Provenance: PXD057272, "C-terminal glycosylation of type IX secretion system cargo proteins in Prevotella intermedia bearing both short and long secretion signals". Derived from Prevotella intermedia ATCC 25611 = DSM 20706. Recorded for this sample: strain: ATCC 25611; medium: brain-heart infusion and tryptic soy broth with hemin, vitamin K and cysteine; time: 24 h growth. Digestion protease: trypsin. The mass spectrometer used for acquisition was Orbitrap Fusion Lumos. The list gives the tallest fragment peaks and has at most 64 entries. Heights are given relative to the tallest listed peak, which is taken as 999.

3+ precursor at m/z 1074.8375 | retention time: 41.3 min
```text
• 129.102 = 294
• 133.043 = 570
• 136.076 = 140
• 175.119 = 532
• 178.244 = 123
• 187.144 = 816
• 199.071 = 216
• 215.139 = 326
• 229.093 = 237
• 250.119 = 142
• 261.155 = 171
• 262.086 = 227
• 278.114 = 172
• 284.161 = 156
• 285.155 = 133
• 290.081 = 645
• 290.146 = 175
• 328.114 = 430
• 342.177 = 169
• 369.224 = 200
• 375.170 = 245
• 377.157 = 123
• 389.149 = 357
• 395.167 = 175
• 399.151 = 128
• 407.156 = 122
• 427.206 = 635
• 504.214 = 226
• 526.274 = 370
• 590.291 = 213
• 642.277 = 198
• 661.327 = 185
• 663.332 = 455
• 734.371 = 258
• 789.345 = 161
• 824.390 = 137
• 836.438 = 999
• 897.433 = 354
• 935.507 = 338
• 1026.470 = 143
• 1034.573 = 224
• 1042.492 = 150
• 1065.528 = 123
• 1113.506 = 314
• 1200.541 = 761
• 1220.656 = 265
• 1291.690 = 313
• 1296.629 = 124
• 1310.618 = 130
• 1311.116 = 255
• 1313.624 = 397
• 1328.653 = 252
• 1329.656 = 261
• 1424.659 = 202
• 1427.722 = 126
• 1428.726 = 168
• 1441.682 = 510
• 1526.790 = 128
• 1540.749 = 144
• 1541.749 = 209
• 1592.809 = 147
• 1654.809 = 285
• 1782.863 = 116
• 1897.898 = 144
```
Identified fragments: 133.043 -> Imm-C(cam), 136.076 -> Imm-Y, 175.119 -> y1, 187.144 -> a2, 215.139 -> b2, 250.119 -> internal-NY-CO, 262.086 -> internal-C(cam)E-CO, 278.114 -> internal-NY, 285.155 -> internal-GLN, 290.081 -> internal-C(cam)E, 290.146 -> y2, 375.170 -> b3, 389.149 -> internal-C(cam)EV, 407.156 -> internal-NYE, 427.206 -> y3, 504.214 -> b4, 526.274 -> y4, 663.332 -> y5, 734.371 -> y6, 897.433 -> y7, 1026.470 -> y8, 1113.506 -> y9, 1200.541 -> y10, 1310.618 -> y22 2+, 1311.116 -> y22 2+ isotope, 1313.624 -> y11, 1424.659 -> y24 2+, 1441.682 -> y12, 1540.749 -> y13, 1541.749 -> y13 isotope, 1782.863 -> y15
Call: TLC(cam)EVGLNYEFNQNVQLSSEYAHVHDR
Confidence in the match: very likely, 90%
Could also be: TLC(cam)EIGLNYDFNQNVQLSSEYAHVHDR (long shot, 10%)
Different peptides fit this precursor.
Elemental formula: C139H208N40O47S; Matched intensity: 58%; Bonds covered: 18 of 26; Protein match: Porin (CTI16_04470, A0AAJ3RJP7); Position in protein: 327-353; Residues the ladder does not order: T1-L2, G6-N12, Q13-N14
Probable co-eluting peptide: NNLSESDVAWVVPHEANLR [z=2] - 229.093 -> b2, 342.177 -> b3, 836.438 -> y7, 935.507 -> y8, 1034.573 -> y9, 1220.656 -> y10, 1291.690 -> y11, 1592.809 -> y14